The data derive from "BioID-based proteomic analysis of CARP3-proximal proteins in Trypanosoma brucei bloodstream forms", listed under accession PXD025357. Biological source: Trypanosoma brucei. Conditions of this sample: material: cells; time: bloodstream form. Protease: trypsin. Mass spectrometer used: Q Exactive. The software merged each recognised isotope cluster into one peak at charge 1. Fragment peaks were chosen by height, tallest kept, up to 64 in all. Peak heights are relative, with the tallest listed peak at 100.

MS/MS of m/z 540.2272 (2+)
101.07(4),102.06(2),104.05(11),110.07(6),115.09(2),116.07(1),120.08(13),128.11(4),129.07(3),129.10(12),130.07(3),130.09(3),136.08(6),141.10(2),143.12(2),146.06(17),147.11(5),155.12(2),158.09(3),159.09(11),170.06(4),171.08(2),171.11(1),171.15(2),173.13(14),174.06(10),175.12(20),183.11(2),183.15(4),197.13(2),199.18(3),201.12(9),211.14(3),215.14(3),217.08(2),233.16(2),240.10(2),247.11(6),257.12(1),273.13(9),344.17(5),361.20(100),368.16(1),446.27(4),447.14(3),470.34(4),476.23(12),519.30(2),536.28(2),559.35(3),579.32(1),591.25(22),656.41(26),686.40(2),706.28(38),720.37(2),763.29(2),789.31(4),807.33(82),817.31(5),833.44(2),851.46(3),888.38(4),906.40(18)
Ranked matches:
  [+42.0106]-MVTDDDWR (very high)
Modifications: acetylation on the N-terminus
Formula: C45H66N12O17S
Precursor mass error: +0.8 ppm
Explained intensity: 71%
Bond coverage: 7 of 7
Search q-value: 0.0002
Protein's organism: Trypanosoma brucei
Peak labels:
- imm M, 104.05
- a1, 146.06
- y1-NH3, 158.09
- imm W, 159.09
- internal VT-CO, 173.13
- b1, 174.06
- y1, 175.12
- internal VT-H2O, 183.11
- internal VT, 201.12
- internal TD, 217.08
- b2, 273.13
- y2-NH3, 344.17
- y2, 361.20
- internal TDDD, 447.14
- y3, 476.23
- y4, 591.25
- y5, 706.28
- y6-H2O, 789.31
- y6, 807.33
- y7-H2O, 888.38
- y7, 906.40